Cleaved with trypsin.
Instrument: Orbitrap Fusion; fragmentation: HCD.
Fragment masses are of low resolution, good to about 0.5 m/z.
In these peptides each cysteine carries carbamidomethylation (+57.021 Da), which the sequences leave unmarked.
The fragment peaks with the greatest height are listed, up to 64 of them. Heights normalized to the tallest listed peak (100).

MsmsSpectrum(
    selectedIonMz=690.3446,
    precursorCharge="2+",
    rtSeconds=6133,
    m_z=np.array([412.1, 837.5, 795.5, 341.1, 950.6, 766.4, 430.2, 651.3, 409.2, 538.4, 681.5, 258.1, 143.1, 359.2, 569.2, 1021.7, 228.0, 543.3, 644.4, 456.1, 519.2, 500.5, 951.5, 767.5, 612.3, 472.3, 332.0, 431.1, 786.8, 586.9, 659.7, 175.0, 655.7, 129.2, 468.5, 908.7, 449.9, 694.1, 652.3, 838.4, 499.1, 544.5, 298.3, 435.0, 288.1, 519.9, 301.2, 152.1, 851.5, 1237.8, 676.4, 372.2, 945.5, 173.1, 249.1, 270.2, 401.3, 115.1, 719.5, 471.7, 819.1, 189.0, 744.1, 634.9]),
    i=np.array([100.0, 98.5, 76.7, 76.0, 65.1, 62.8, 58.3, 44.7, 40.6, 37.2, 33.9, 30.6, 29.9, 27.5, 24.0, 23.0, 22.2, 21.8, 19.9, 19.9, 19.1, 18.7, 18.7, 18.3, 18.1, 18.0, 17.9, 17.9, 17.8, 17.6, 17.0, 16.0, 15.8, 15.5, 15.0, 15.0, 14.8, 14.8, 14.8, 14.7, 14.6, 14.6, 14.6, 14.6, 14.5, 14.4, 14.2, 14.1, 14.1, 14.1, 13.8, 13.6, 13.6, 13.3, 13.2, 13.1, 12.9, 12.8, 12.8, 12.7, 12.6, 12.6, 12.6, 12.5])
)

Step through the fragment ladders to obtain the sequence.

The precursor's neutral mass is 1378.675 Da, given m/z 690.3446 and charge 2+.

y-ion series, C-terminus onward, starting at 19.018 (water plus a proton):
y? 409.2: +390.2 = residues left unassigned
y? 538.4: +129.2 = E
y? 651.3: +112.9 = L/I
y? 766.4: +115.1 = D
y? 837.5: +71.1 = A
y? 950.6: +113.1 = L/I
y? 1021.7: +71.1 = A
y? 1237.8: +216.1 = a gap that fits D + T, or E + S (order open)
From the last y ion to the whole peptide (MH+): 141.9 = possibly A + A

b ladder, read from the N-terminal end, beginning with a proton (1.007):
b? 143.1: +142.1 = possibly A + A
b? 258.1: +115.0 = D
b? 359.2: +101.1 = T
b? 430.2: +71.0 = A
b? 543.3: +113.1 = L/I

That gives [gap 142.1]DTALADLE[gap 390.2]; these steps do not settle the rest. L stands for leucine or isoleucine, which have the same mass.

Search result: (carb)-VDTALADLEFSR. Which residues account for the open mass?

- (carb)-V: calculated 142.074, observed 142.1
- FSR: calculated 390.202, observed 390.2
Total: 1378.673 Da calculated, 1378.675 Da from the precursor.

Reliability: fairly confident
Fragment annotation: a1 115.1 | b1 143.1 | b2 258.1 | b3-H2O 341.1 | b3 359.2 | y3 409.2 | b4-H2O 412.1 | b4 430.2 | b4 13C 431.1 | y4 538.4 | b5 543.3 | y5 651.3 | y5 13C 652.3 | precursor-H2O^2 681.5 | y6 766.4 | y6 13C 767.5 | y7 837.5 | y7 13C 838.4 | y8 950.6 | y8 13C 951.5 | y9 1021.7 | y11 1237.8